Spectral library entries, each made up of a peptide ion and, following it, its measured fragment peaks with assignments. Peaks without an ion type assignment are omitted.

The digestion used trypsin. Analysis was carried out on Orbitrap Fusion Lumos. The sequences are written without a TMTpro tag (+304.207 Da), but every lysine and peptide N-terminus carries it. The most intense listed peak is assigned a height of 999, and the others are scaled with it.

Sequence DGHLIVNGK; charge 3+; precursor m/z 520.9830
110.071 161 immonium H
305.213 110 intact tag
307.664 999 b3(2+)
364.206 472 b4(2+)
420.241 73 b1
420.748 42 b5(2+)
451.318 160 y1
477.260 277 b2
508.340 367 y2
586.324 84 a3
605.356 50 y3-NH3
614.320 504 b3
622.383 269 y3
721.451 186 y4
727.403 85 b4
834.537 41 y5
840.487 35 b5
Estimated probability: 0.99

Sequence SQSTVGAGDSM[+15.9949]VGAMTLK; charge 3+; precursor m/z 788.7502
305.215 150 intact tag
392.245 79 b1
451.320 999 y1
520.305 100 b2
564.403 499 y2
607.337 178 b3
665.452 614 y3
690.371 105 b4-H2O
708.387 346 b4
796.491 316 y4
807.453 652 b5
864.472 209 b6
867.525 102 y5
906.541 89 y6-H2O
924.550 476 y6
935.510 428 b7
992.537 127 b8
1023.616 65 y7
1107.561 159 b9
1176.579 73 b10-H2O
1194.596 126 b10
Estimated probability: 0.99

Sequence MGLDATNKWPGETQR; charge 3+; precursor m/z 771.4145
175.119 171 y1
303.177 54 y2
305.214 178 intact tag
404.225 240 y3
408.260 98 a1
436.254 249 b1
493.275 96 b2
590.286 109 y5
606.358 98 b3
653.365 62 y8(2+)
670.314 184 y6-NH3
687.341 999 y6
720.411 389 b8(2+)
721.386 541 b4
796.428 554 y11(2+)
813.453 287 b9(2+)
853.944 58 y12(2+)
856.394 53 y7-NH3
873.420 349 y7
893.475 88 b6
938.992 208 y14(2+)
955.008 92 b12(2+)
1305.726 61 y8
1419.764 94 y9
1520.820 49 y10
1591.852 66 y11
1706.878 49 y12
Estimated probability: 0.99

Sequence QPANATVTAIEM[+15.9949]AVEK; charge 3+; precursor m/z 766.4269
433.272 890 b1
451.320 867 y1
580.364 999 y2
679.432 700 y3
715.407 316 b4
750.469 311 y4
786.445 401 b5
869.481 201 b6-H2O
986.552 251 b7
Estimated probability: 0.99

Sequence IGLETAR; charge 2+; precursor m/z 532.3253
158.092 216 y1-NH3
175.118 871 y1
229.129 204 y2-NH3
246.155 164 y2
300.155 61 int. GLE
305.214 278 intact tag
330.177 137 y3-NH3
347.203 811 y3
390.302 209 a1
418.297 525 b1
475.319 398 b2
476.245 122 y4
523.320 223 prec-H2O(2+)
560.407 109 a3
588.403 607 b3
629.325 100 y6-NH3
646.350 637 y6
689.449 106 a4
717.446 999 b4
800.484 192 b5-H2O
818.493 406 b5
Estimated probability: 0.95